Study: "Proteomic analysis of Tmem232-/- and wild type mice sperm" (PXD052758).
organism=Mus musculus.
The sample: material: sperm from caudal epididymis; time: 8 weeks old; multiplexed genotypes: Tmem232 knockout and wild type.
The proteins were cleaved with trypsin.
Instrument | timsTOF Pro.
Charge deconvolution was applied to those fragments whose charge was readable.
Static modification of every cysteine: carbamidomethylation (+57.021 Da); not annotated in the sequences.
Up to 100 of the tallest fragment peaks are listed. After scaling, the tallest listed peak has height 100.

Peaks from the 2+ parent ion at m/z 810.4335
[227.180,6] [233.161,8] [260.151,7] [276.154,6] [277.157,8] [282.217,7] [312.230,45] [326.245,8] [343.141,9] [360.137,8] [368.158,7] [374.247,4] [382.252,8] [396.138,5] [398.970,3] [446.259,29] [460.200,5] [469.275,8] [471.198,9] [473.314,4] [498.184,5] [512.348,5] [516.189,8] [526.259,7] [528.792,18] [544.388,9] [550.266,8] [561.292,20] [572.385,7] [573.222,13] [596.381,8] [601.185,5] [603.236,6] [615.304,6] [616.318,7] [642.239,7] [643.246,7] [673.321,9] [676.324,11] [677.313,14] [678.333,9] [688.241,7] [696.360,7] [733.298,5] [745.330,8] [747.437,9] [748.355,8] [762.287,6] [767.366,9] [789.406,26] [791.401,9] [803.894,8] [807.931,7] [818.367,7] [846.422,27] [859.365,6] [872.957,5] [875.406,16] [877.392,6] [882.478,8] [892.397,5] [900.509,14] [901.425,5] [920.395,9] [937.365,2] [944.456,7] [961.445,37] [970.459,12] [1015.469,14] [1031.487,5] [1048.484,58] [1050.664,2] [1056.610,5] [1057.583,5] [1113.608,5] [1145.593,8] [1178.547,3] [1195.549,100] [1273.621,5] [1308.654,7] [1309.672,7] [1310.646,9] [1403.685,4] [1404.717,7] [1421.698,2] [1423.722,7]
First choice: VVLLFSDGLDDGIEK - near certain
Modifications: none; Monoisotopic mass: 1618.8454 Da; Intensity explained: 45%; Bond coverage: 11 of 14; From protein: Collagen alpha-6(VI) chain (Col6a6, Q8C6K9); Location: 1297-1311; Taxon: Mus musculus; Observed mass: 1618.852 Da
Interpreted peaks: 276.15 is y2+, 312.23 is b3+, 326.25 is int VLL, 374.25 is int LLF, 446.26 is y4+, 473.31 is int VLLF, 544.39 is a5+, 561.29 is y5+, 572.39 is b5+, 676.32 is y6+, 789.41 is y7+, 846.42 is y8+, 961.45 is y9+, 1048.48 is y10+, 1195.55 is y11+, 1308.65 is y12+, 1403.69 is y13-H2O+, 1404.72 is y13-NH3+, 1421.70 is y13+